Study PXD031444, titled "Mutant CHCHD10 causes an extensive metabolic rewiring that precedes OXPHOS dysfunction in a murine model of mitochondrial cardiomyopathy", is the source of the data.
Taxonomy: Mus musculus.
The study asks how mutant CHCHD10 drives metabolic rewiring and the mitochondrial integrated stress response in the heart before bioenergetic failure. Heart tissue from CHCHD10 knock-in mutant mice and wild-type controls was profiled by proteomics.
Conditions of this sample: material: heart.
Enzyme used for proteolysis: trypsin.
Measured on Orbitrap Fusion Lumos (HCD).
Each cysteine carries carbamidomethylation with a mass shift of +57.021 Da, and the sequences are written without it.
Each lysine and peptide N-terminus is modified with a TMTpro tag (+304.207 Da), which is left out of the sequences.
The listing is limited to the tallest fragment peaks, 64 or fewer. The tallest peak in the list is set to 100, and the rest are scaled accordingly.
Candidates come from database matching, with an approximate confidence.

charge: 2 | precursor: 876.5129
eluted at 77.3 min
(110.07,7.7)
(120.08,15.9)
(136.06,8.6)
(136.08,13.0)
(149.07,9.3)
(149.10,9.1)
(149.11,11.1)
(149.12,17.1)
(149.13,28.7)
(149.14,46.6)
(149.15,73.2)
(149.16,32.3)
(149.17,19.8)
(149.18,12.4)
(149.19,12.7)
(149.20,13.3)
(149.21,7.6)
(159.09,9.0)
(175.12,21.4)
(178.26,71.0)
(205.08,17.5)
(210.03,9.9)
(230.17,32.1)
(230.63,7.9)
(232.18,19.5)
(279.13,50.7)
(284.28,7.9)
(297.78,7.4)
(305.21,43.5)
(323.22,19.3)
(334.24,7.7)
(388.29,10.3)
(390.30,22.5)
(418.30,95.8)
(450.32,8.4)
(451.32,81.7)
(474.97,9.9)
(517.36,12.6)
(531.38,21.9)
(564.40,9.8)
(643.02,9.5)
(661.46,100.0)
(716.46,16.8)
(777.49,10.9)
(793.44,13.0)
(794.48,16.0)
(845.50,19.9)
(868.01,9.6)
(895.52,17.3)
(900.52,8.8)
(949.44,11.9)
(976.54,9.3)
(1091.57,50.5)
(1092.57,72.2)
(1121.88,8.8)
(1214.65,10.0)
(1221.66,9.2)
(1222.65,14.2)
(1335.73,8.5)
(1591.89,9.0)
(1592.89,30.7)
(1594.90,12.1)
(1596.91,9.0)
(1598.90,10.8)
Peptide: LLGQEMDPLK - very high, 99%
Modified residues: only the fixed ones
Molecular formula: C66[13C]14H136N14[15N]4O22S
Mass error: -2.0 ppm
Matched intensity: 34%
Cleavages seen: 8 of 9
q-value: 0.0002
Protein match: Kynurenine--oxoglutarate transaminase 1 (Kyat1, Q8BTY1)
Residues: 83-92
Measured neutral mass: 1751.011 Da
Annotation: 451.32 is y(1)+, 564.40 is y(2)+, 661.46 is y(3)+, 1221.66 is y(8)+, 418.30 is b(1)+, 531.38 is b(2)+, 716.46 is b(4)+, 845.50 is b(5)+, 976.54 is b(6)+, 1091.57 is b(7)+, 390.30 is a(1)+, 868.01 is precursor-NH3++, 305.21 is tag ion